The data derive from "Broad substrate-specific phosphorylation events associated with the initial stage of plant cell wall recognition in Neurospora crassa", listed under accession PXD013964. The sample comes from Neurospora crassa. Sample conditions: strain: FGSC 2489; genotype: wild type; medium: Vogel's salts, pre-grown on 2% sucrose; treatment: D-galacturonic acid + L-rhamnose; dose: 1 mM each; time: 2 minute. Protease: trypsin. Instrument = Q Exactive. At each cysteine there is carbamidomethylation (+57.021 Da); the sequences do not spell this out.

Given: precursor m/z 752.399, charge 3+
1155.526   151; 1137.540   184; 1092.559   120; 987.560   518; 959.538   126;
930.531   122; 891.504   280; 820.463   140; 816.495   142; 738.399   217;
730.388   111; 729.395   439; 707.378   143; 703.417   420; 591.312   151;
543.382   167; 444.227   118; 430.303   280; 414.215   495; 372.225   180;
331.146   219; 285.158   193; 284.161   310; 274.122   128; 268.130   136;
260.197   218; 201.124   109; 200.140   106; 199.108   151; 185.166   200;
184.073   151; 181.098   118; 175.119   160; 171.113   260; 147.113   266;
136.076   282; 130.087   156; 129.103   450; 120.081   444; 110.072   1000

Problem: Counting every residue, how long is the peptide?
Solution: 20 amino acid residues.

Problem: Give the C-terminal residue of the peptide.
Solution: Lysine, symbol K.

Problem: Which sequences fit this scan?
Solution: IYHPNITNDSLGNICLGLLK (confidence 99%)

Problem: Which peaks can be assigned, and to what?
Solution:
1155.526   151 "b10"; 1137.540   184 "b10-18"; 1092.559   120 "?"; 987.560   518 "y9"; 959.538   126 "?";
930.531   122 "y8"; 891.504   280 "?"; 820.463   140 "?"; 816.495   142 "y7"; 738.399   217 "b6";
730.388   111 "?"; 729.395   439 "?"; 707.378   143 "?"; 703.417   420 "y6"; 591.312   151 "?";
543.382   167 "y5"; 444.227   118 "internal-ICLG"; 430.303   280 "y4"; 414.215   495 "b3"; 372.225   180 "?";
331.146   219 "internal-CLG"; 285.158   193 "internal-LGN"; 284.161   310 "?"; 274.122   128 "internal-IC"; 268.130   136 "?";
260.197   218 "y2"; 201.124   109 "internal-SL"; 200.140   106 "?"; 199.108   151 "?"; 185.166   200 "?";
184.073   151 "?"; 181.098   118 "?"; 175.119   160 "?"; 171.113   260 "internal-LG"; 147.113   266 "y1";
136.076   282 "immonium Y"; 130.087   156 "y1-17"; 129.103   450 "y1-18"; 120.081   444 "?"; 110.072   1000 "immonium H"

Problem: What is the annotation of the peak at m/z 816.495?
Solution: The peak at m/z 816.495 is assigned to y7, which represents the last 7 residues (ICLGLLK), charge 1+.